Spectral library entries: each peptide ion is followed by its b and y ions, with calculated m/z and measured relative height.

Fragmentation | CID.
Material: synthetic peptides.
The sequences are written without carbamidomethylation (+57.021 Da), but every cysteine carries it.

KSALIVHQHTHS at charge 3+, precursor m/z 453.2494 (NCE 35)
243.109 36 y2
287.171 24 b3
344.156 36 y3
373.670 59 y6++
375.237 59 b7++
400.255 24 b4
423.204 48 y7++
439.266 71 b8++
479.746 48 y8++
481.215 59 y4
507.796 48 b9++
513.340 36 b5
536.288 95 y9++
558.320 59 b10++
571.807 178 y10++
609.274 71 y5
612.408 59 b6
615.323 999 y11++
626.849 95 b11++
746.333 59 y6
749.467 36 b7
845.401 24 y7

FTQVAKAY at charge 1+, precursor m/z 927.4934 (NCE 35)
377.182 80 b3
381.213 60 y3
452.250 80 y4
476.250 70 b4
547.287 300 b5
551.319 30 y5
675.382 120 b6
746.420 999 b7

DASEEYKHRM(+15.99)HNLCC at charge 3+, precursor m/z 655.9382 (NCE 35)
274.103 30 b3
339.079 140 y2
412.177 40 b7++
452.163 20 y3
503.704 20 y7++
532.189 30 b5
558.757 60 b9++
566.206 90 y4
572.234 70 y8++
632.275 40 b10++
636.281 50 y9++
695.252 20 b6
700.804 90 b11++
703.265 30 y5
717.813 170 y10++
757.826 120 b12++
782.334 370 y11++
814.368 579 b13++
823.347 30 b7
846.856 310 y12++
850.300 170 y6
890.372 799 y13++
894.383 999 b14++

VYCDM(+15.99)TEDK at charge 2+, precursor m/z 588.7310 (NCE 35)
262.140 40 y2
263.139 160 b2
391.182 20 y3
423.170 120 b3
457.665 200 y7++
492.230 40 y4
538.197 40 b4
539.197 300 y8++
639.265 70 y5
685.232 30 b5
754.292 270 y6
914.323 999 y7
915.322 310 b7
1030.349 40 b8
1077.386 60 y8

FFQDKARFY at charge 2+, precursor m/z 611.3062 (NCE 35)
182.081 13 y1
295.144 223 b2
329.150 118 y2
342.695 26 y5++
423.203 105 b3
447.235 460 b7++
464.238 289 y7++
485.251 315 y3
520.769 486 b8++
538.230 999 b4
556.288 670 y4
666.325 66 b5
684.383 802 y5
737.362 105 b6
799.410 710 y6
893.463 184 b7
927.468 592 y7
1074.537 26 y8

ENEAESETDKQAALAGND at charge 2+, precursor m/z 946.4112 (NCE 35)
305.109 60 y3
373.135 20 b3
376.146 320 y4
444.173 40 b4
489.230 290 y5
560.267 200 y6
573.215 80 b5
616.791 10 y12++
631.305 90 y7
660.247 40 b6
666.781 20 b12++
702.300 140 b13++
759.363 460 y8
760.347 70 y15++
789.290 100 b7
794.360 769 b15++
822.871 180 b16++
824.868 20 y16++
879.892 420 b17++
881.890 10 y17++
887.458 110 y9
890.337 50 b8
1002.485 100 y10
1005.364 110 b9
1103.533 190 y11
1133.459 90 b10
1232.575 70 y12
1261.518 180 b11
1319.607 200 y13
1332.555 440 b12
1403.592 639 b13
1448.650 60 y14
1516.676 999 b14
1519.687 50 y15
1587.713 240 b15
1644.735 40 b16

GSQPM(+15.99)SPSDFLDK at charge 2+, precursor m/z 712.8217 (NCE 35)
262.140 20 y2
273.119 30 b3
375.224 20 y3
517.208 30 b5
522.292 50 y4
528.239 10 y9++
576.766 999 y10++
604.240 50 b6
637.319 20 y5
640.795 100 y11++
684.311 250 y12++
821.404 130 y7
903.351 20 b9
908.436 100 y8
1050.420 30 b10
1055.471 20 y9
1152.524 719 y10
1163.504 40 b11
1278.531 30 b12

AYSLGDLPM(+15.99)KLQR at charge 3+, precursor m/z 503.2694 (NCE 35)
235.108 90 b2
322.140 30 b3
394.726 30 y6++
435.224 20 b4
451.268 90 y7++
537.292 310 y9++
593.834 70 y10++
637.350 999 y11++
718.882 10 y12++

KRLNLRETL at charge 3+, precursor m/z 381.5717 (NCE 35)
132.102 538 y1
233.150 154 y2
362.192 154 y3
429.756 154 y7++
455.783 154 b7++
506.307 999 b8++
507.806 768 y8++
518.293 384 y4
631.377 154 y5

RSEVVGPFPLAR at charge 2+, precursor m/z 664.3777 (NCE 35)
244.140 144 b2
246.156 24 y2
314.674 36 b6++
350.711 12 y6++
363.201 12 b7++
373.183 265 b3
379.221 24 y7++
428.756 120 y8++
436.735 60 b8++
456.293 205 y4
472.251 132 b4
485.261 156 b9++
541.803 36 b10++
542.811 24 y10++
571.320 325 b5
577.322 12 b11++
586.327 108 y11++
628.341 205 b6
700.414 193 y6
725.394 60 b7
757.436 470 y7
856.504 361 y8
872.462 999 b8
955.572 614 y9
969.515 12 b9
1082.599 217 b10
1084.615 205 y10
1153.636 590 b11
1171.647 541 y11

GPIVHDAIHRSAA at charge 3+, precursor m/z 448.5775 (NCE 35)
155.081 140 b2
202.616 10 y4++
268.166 120 b3
271.146 180 y5++
310.164 10 b6++
327.688 40 y6++
345.682 30 b7++
363.206 170 y7++
367.234 70 b4
402.224 40 b8++
404.225 190 y4
420.720 220 y8++
470.754 30 b9++
489.249 739 y9++
504.293 60 b5
538.783 999 y10++
541.284 310 y5
548.804 60 b10++
592.320 20 b11++
595.325 739 y11++
619.320 140 b6
627.839 20 b12++
643.852 30 y12++
654.368 60 y6
690.357 60 b7
725.405 60 y7
803.441 40 b8
840.432 100 y8

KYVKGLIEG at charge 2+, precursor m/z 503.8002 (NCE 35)
205.082 80 y2
292.166 60 b2
318.166 50 y3
391.234 130 b3
401.763 60 b7++
431.250 20 y4
439.753 20 y8++
466.284 390 b8++
488.271 50 y5
519.329 110 b4
576.350 20 b5
616.366 140 y6
689.434 130 b6
715.435 400 y7
802.519 500 b7
878.498 999 y8